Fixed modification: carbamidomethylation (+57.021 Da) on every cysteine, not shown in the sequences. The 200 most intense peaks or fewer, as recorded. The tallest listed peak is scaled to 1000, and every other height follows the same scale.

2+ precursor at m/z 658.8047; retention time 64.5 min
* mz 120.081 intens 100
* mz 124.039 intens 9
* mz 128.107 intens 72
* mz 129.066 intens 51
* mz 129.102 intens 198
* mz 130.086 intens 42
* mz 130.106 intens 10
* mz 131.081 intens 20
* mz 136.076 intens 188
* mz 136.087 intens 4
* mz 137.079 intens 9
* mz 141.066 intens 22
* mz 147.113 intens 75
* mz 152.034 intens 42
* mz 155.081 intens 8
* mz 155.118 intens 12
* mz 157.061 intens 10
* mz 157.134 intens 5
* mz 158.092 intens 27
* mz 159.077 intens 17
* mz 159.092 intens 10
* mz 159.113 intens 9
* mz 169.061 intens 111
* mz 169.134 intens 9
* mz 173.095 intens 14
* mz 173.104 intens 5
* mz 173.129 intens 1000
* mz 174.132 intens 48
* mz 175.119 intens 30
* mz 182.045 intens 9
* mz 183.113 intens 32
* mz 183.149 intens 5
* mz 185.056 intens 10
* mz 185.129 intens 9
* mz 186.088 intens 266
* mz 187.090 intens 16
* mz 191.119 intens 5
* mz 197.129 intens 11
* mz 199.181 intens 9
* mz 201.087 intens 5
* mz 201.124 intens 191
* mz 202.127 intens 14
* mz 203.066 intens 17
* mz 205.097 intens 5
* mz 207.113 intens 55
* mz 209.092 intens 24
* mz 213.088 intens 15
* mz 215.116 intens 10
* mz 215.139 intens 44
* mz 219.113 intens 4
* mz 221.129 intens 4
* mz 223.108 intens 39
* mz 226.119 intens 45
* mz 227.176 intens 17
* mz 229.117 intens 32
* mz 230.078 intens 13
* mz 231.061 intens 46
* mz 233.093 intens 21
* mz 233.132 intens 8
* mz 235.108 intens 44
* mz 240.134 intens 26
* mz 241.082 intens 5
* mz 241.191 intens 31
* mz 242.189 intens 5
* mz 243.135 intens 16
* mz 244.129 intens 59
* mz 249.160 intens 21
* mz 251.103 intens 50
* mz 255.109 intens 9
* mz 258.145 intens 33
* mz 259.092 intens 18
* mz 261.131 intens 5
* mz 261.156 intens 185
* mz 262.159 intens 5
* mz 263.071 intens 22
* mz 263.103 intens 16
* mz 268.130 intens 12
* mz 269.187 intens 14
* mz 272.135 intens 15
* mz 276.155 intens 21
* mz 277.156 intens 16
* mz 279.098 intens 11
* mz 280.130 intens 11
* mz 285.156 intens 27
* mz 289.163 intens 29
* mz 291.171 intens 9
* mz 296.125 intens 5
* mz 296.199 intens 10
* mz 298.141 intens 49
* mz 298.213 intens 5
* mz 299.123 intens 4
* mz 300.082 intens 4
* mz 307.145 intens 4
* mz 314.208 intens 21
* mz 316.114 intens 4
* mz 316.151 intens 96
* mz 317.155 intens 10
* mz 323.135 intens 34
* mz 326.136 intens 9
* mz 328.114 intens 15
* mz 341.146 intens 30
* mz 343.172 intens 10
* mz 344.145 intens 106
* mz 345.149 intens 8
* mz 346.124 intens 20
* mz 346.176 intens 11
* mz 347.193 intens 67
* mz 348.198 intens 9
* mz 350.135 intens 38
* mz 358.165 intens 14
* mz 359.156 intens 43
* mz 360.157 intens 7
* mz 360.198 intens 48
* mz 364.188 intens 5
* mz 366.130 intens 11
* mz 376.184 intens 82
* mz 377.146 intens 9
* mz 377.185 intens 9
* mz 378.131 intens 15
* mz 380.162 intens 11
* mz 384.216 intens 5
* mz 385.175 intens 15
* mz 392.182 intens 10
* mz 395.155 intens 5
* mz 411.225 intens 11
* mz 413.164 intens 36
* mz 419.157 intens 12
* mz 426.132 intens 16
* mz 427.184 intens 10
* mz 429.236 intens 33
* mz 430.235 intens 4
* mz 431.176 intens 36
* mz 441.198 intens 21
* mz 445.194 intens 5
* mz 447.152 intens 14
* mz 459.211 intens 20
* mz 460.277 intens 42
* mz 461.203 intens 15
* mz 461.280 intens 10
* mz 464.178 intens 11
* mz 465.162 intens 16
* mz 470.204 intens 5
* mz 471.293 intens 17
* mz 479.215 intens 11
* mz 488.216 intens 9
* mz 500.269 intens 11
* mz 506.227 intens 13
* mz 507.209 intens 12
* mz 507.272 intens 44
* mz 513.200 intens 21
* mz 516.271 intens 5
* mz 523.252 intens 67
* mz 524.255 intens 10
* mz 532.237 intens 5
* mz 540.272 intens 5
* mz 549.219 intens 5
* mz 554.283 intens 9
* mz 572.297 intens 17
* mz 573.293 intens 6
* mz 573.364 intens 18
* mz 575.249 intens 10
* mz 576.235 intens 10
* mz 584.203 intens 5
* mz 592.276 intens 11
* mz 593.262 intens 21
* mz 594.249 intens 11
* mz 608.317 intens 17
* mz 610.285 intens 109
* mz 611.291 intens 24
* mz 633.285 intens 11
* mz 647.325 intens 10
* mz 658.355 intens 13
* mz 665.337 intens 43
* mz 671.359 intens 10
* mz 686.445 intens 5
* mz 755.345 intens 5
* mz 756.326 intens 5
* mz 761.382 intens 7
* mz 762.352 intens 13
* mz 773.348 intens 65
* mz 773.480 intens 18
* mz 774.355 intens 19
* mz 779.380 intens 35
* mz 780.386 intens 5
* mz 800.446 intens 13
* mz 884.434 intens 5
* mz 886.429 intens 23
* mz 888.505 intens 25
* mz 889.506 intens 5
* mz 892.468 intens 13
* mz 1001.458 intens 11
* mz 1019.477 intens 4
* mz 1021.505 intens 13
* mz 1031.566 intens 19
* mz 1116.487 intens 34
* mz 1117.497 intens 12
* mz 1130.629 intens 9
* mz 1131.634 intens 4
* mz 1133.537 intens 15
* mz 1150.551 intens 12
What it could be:
1. SIDDLYSFDNK | 0.99
Modifications: none
Formula: C58H85N13O22
Monoisotopic mass: 1315.5932 Da
Explained intensity: 59%
Cleavages seen: 9 of 10
From protein: Glycine cleavage system P protein, subunit 1 (gcvP1, Q73M84)
Residues: 23-33
Species: Treponema denticola
Neutral mass: 1315.595 Da
Residues whose order the peaks leave open: S1-I2
Ion assignments: imm(F) = 120.081 | y1-H2O = 129.102 | y1-NH3 = 130.086 | y1-H2O 13C = 130.106 | imm(Y) = 136.076 | imm(Y) 13C = 137.079 | y1 = 147.113 | a2 = 173.129 | a2 13C = 174.132 | b2-H2O = 183.113 | b2 = 201.124 | b2 13C = 202.127 | internal-DD-CO = 203.066 | internal-SF-CO = 207.113 | internal-YS-CO = 223.108 | internal-ID = 229.117 | internal-DN = 230.078 | internal-DD = 231.061 | internal-YS-H2O = 233.093 | internal-SF = 235.108 | y2-NH3 = 244.129 | internal-LY-CO = 249.160 | internal-YS = 251.103 | y2 = 261.156 | y2 13C = 262.159 | internal-FD = 263.103 | internal-LY = 277.156 | b3-H2O = 298.141 | b3 = 316.151 | b3 13C = 317.155 | internal-IDD = 344.145 | internal-IDD 13C = 345.149 | internal-LYS-H2O = 346.176 | internal-SFD = 350.135 | y3-NH3 = 359.156 | y3-NH3 13C = 360.157 | internal-LYS = 364.188 | y3 = 376.184 | internal-FDN = 377.146 | y3 13C = 377.185 | internal-DLY = 392.182 | b4-H2O = 413.164 | b4 = 431.176 | internal-SFDN = 464.178 | internal-DLYS = 479.215 | y4-NH3 = 506.227 | internal-DDLY = 507.209 | internal-YSFD = 513.200 | y4 = 523.252 | y4 13C = 524.255 | y5-H2O = 592.276 | y5-NH3 = 593.262 | y5 = 610.285 | y5 13C = 611.291 | y6-NH3 = 756.326 | y6 = 773.348 | y6 13C = 774.355 | y7 = 886.429 | y8 = 1001.458 | y9 = 1116.487 | y9 13C = 1117.497

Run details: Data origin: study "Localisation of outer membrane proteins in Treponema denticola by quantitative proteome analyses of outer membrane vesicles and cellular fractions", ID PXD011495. This one is from Treponema denticola ATCC 35405. Experimental condition: strain: ATCC 35405. Protease for the digest: trypsin. Which instrument and fragmentation? Q Exactive and HCD.